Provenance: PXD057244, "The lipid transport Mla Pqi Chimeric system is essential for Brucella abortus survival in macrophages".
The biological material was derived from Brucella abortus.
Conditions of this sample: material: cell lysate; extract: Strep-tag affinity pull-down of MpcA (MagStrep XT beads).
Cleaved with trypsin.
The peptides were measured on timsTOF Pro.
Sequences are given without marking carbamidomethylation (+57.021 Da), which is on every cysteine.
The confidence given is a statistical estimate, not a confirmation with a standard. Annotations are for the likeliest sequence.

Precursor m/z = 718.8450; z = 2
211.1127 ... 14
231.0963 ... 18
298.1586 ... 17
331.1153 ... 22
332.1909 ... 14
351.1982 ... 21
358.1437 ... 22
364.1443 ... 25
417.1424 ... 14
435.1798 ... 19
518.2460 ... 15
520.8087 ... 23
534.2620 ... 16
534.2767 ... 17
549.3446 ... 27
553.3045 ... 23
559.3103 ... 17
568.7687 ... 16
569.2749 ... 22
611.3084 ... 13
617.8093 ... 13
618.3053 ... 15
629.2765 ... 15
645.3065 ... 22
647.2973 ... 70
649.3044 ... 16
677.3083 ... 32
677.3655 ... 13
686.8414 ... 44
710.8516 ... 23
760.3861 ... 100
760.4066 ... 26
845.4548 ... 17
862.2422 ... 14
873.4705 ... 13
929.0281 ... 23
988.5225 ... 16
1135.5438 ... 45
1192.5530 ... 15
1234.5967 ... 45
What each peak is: [(332.1909, "y(3)+ +GQK"), (647.2973, "y(6)+ +DEA"), (760.3861, "y(7)+ +L"), (873.4705, "y(8)+ +I"), (1135.5438, "y(10)+ +DM(+15.99)"), (1234.5967, "y(11)+ +V"), (617.8093, "y(11)++"), (677.3083, "b(6)+"), (629.2765, "y(6)-H2O+"), (649.3044, "a(6)+"), (686.8414, "prec-CH4SO++"), (618.3053, "y(11)++ isotope")]
Possible identities:
* AMVDM(+15.99)ILDEAGQK [secure]
Modified residues: oxidation on M5
Calculated mass: 1435.6687 Da
Precursor error: +4.7 ppm
Intensity explained: 44%
Protein match: 6-phosphogluconate dehydrogenase, decarboxylating (gnd, Q579X5)
Species: Brucella abortus